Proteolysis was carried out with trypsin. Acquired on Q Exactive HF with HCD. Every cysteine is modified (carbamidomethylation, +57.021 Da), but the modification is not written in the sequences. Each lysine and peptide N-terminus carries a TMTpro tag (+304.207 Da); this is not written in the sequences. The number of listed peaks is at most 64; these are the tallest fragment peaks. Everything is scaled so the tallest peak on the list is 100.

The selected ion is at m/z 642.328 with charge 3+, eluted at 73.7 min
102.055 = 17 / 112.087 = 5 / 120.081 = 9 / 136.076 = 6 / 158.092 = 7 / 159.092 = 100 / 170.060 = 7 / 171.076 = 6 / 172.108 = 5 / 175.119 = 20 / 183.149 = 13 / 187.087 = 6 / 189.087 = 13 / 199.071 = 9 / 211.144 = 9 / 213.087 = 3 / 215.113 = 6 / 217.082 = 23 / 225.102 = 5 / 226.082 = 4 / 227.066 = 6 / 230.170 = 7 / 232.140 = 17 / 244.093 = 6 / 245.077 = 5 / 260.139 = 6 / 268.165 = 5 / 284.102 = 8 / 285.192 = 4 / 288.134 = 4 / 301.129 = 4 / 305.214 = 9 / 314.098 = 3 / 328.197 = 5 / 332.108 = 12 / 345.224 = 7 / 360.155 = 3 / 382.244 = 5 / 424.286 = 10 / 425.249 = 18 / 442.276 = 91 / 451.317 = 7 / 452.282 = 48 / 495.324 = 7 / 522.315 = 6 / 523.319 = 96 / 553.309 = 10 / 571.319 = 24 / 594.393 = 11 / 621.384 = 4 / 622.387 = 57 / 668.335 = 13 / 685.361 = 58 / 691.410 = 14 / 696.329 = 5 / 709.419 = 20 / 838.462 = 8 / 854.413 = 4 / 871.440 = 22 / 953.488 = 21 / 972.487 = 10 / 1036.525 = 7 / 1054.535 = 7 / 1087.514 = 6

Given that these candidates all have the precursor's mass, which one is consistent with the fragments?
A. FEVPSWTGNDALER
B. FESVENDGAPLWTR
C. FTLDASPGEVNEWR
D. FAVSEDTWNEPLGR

Choose D, FAVSEDTWNEPLGR. In terms of matched b and y ions, the counts are 2 for A, 2 for B, 2 for C and 16 for D.

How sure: confident
Peak assignments:
- 102.055: imm(E)
- 112.087: imm(R-17)
- 120.081: imm(F)
- 158.092: y(1)-17
- 159.092: imm(W)
- 175.119: y(1)
- 183.149: int(PL-28)
- 189.087: int(SE-28)
- 199.071: int(SE-18)
- 211.144: int(PL)
- 215.113: y(2)-17
- 217.082: int(SE)
- 226.082: int(NE-18)
- 227.066: int(ED-18)
- 232.140: y(2)
- 244.093: int(NE)
- 245.077: int(ED)
- 260.139: int(TW-28)
- 268.165: int(PLG)
- 288.134: int(TW)
- 301.129: int(WN)
- 305.214: cleaved tag
- 314.098: int(SED-18)
- 328.197: y(3)-17
- 332.108: int(SED)
- 345.224: y(3)
- 424.286: a(1)
- 425.249: y(4)-17
- 442.276: y(4)
- 452.282: b(1)
- 495.324: a(2)
- 523.319: b(2)
- 553.309: y(5)-18
- 571.319: y(5)
- 594.393: a(3)
- 622.387: b(3)
- 668.335: y(6)-17
- 685.361: y(6)
- 691.410: b(4)-18
- 709.419: b(4)
- 838.462: b(5)
- 854.413: y(7)-17
- 871.440: y(7)
- 953.488: b(6)
- 972.487: y(8)
- 1036.525: b(7)-18
- 1054.535: b(7)
- 1087.514: y(9)